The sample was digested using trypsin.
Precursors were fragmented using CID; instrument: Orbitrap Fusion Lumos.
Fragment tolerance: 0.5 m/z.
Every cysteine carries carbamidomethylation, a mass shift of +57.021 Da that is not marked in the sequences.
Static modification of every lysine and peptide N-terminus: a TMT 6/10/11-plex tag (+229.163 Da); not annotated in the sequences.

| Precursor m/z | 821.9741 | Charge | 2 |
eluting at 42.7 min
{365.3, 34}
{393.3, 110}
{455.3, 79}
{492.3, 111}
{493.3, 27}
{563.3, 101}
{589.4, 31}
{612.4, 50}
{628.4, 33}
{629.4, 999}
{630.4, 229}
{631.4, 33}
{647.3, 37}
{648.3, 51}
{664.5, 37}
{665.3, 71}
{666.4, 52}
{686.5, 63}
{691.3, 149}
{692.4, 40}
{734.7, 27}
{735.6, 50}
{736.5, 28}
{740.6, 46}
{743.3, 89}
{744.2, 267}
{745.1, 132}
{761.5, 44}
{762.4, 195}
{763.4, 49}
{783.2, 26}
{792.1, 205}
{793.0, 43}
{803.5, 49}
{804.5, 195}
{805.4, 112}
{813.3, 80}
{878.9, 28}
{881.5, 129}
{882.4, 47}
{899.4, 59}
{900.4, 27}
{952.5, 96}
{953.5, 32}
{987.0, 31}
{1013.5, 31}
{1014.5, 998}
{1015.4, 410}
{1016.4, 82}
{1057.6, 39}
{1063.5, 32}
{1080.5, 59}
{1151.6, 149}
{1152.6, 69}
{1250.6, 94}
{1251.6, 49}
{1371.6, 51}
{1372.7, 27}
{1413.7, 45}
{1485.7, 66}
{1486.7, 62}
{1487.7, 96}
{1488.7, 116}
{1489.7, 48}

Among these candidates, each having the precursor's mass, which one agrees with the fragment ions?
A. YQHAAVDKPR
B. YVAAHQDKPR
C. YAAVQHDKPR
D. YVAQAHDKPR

D.

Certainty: very high
Peak annotations: 629.4 (y3); 881.5 (y5); 952.5 (y6); 1080.5 (y7); 1151.6 (y8); 1250.6 (y9); 393.3 (b1); 492.3 (b2); 563.3 (b3); 691.3 (b4); 762.4 (b5); 899.4 (b6); 1014.5 (b7); 1371.6 (b8); 612.4 (y3-NH3); 1063.5 (y7-NH3); 365.3 (a1); 493.3 (b2 isotope); 630.4 (y3 isotope); 692.4 (b4 isotope); 763.4 (b5 isotope); 900.4 (b6 isotope); 953.5 (y6 isotope); 1015.4 (b7 isotope); 1152.6 (y8 isotope); 1251.6 (y9 isotope); 1372.7 (b8 isotope)